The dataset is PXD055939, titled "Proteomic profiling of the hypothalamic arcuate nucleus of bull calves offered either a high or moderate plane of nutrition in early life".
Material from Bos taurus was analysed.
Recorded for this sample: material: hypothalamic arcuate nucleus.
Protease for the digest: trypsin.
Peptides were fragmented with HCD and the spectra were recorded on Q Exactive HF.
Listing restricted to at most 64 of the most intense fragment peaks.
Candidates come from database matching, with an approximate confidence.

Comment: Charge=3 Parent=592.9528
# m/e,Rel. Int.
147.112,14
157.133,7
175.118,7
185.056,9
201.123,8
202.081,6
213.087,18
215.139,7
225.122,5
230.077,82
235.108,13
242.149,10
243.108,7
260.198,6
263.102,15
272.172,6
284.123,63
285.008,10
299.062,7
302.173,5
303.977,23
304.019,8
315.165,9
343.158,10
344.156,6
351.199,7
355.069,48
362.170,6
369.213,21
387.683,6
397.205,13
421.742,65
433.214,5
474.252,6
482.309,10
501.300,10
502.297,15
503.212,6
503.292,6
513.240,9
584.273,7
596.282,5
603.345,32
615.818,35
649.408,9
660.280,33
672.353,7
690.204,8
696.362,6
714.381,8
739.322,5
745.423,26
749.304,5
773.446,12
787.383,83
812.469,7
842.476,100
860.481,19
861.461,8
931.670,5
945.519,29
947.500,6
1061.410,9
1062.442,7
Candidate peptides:
1. DIHFM(ox)PC(cam)SGLTGANLK | 50%
2. DIHFM(ox)PC(cam)SGLTGANIK | 50%
Fragment ions, taking the likeliest candidate:
147.11 y(1)
260.20 y(2)
502.30 y(5)
603.35 y(6)
302.17 y(6)(2+)
773.45 y(8)
860.48 y(9)
513.24 b(4)
660.28 b(5)
1061.41 b(9)
842.48 y(9)-18
421.74 y(9)-18(2+)
596.28 b(5)-64
739.32 b(6)-18
201.12 a(2)
243.11 internal GAN
344.16 internal TGAN